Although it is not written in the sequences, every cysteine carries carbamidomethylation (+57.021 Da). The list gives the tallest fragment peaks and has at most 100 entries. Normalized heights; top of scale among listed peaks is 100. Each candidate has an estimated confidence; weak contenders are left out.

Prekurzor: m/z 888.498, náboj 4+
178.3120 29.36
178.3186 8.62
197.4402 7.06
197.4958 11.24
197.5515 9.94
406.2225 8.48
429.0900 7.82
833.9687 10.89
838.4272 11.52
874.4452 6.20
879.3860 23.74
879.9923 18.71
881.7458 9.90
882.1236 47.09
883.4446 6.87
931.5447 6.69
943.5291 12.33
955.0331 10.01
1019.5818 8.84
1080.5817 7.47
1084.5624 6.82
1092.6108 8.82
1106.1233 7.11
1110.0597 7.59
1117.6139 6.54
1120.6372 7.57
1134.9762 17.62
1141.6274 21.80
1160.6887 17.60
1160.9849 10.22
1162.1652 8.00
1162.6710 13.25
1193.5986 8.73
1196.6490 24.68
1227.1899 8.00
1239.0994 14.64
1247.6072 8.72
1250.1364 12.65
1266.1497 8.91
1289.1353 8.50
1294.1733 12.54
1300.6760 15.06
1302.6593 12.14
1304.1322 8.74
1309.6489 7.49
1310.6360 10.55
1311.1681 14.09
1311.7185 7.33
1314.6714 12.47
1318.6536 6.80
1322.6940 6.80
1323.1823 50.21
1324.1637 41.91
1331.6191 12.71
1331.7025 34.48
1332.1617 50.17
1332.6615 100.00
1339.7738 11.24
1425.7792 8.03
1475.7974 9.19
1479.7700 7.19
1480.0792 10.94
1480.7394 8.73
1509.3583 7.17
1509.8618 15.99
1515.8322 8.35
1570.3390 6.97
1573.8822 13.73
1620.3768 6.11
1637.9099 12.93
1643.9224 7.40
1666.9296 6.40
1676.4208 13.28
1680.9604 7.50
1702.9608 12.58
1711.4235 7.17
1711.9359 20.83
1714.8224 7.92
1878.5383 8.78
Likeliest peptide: IAIVSTTVETKEPEKEIRPALELLEPIEQKF
Conf.: high
Alternative assignments: none in contention
Modified residues: none | Molecular formula: C161H268N38O51 | Calculated monoisotopic mass: 3549.9546 Da | Explained intensity: 24% | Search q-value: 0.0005 | From protein: Rab GDP dissociation inhibitor beta (GDI2, P50395) | Position in protein: 350-380 | Protein's organism: Homo sapiens | Order not shown by the fragments: I3-T6, T7-E9, T10-K11, E12-E14, E16-I17, R18-L21, E22-L24, E25-I27
Peak assignments:
406.2225: z3
833.9687: z14²⁺
874.4452: z7
931.5447: c9
943.5291: c17²⁺
955.0331: z16²⁺
1117.6139: z29³⁺
1134.9762: c30³⁺
1160.6887: c11
1162.1652: c21²⁺
1162.6710: c21²⁺ iso1
1196.6490: z20²⁺
1339.7738: c24²⁺
1475.7974: z25²⁺
1509.3583: c27²⁺
1509.8618: c27²⁺ iso1
1515.8322: c14
1573.8822: c28²⁺
1637.9099: c29²⁺
1643.9224: c15
1666.9296: z14
1711.4235: z30²⁺
1711.9359: z30²⁺ iso1

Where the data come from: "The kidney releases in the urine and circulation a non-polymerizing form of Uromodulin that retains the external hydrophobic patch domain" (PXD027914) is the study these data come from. Organism(s): Homo sapiens. Sample conditions: method: Orbitrap Fusion Lumos, chymotrypsin digest, EThcD. Digestion protease: chymotrypsin. The peptide ions were fragmented by EThcD.